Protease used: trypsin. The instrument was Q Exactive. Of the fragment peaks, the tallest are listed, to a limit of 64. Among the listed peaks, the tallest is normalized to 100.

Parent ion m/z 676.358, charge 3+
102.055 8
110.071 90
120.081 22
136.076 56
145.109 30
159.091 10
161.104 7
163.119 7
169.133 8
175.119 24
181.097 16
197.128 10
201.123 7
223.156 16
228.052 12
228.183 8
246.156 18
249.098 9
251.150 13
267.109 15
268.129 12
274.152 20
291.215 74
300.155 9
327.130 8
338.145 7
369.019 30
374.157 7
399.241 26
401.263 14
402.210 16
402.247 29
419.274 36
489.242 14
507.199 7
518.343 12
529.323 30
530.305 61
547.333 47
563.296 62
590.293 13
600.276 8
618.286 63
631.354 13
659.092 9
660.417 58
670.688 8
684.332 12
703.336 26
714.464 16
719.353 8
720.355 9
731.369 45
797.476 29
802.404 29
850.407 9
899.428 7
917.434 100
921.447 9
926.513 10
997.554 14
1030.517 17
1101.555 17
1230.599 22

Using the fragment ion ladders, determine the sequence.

The 3+ precursor at m/z 676.358 corresponds to a neutral mass of 2026.052 Da.

The y series goes from the C-terminus, and its starting value is water plus a proton (19.018):
y1 291.215: +272.197 = K(+144.10)
y2 419.274: +128.059 = Q
y3 547.333: +128.059 = Q
y4 660.417: +113.084 = L/I
y5 797.476: +137.059 = H
y6 926.513: +129.037 = E
y7 997.554: +71.041 = A
Interval from the last y ion to the full peptide (MH+): 1029.51 = an open gap

b fragments, read from the N-terminus, starting with one proton (1.007):
b1 274.152: +273.145 = E with the terminal +144.10
b2 402.210: +128.058 = Q
b3 489.242: +87.032 = S
b4 618.286: +129.044 = E
b5 731.369: +113.083 = L/I
b6 802.404: +71.035 = A
b7 917.434: +115.030 = D
b8 1030.517: +113.083 = L/I
b9 1101.555: +71.038 = A
b10 1230.599: +129.044 = E

We match the spectrum to (itraq4)-EQSELADLAEHIQQK(itraq4), calculated mass 2026.057 Da. Caveat: nothing in these steps tells L from I.

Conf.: 0.99
Fragment ions:
m/z 102.055: Imm-E
m/z 110.071: Imm-H
m/z 145.109: cleaved tag
m/z 223.156: HI-CO internal
m/z 246.156: a1
m/z 249.098: EH-H2O internal
m/z 251.150: HI internal
m/z 267.109: EH internal
m/z 274.152: b1
m/z 291.215: y1
m/z 300.155: LAD internal
m/z 338.145: AEH internal
m/z 399.241: y5++
m/z 401.263: y2-H2O
m/z 402.210: b2
m/z 402.247: y2-NH3
m/z 419.274: y2
m/z 489.242: b3
m/z 529.323: y3-H2O
m/z 530.305: y3-NH3
m/z 547.333: y3
m/z 590.293: a4
m/z 600.276: b4-H2O
m/z 618.286: b4
m/z 660.417: y4
m/z 670.688: precursor-NH3+++
m/z 684.332: b11++
m/z 731.369: b5
m/z 797.476: y5
m/z 802.404: b6
m/z 899.428: b7-H2O
m/z 917.434: b7
m/z 926.513: y6
m/z 997.554: y7
m/z 1030.517: b8
m/z 1101.555: b9
m/z 1230.599: b10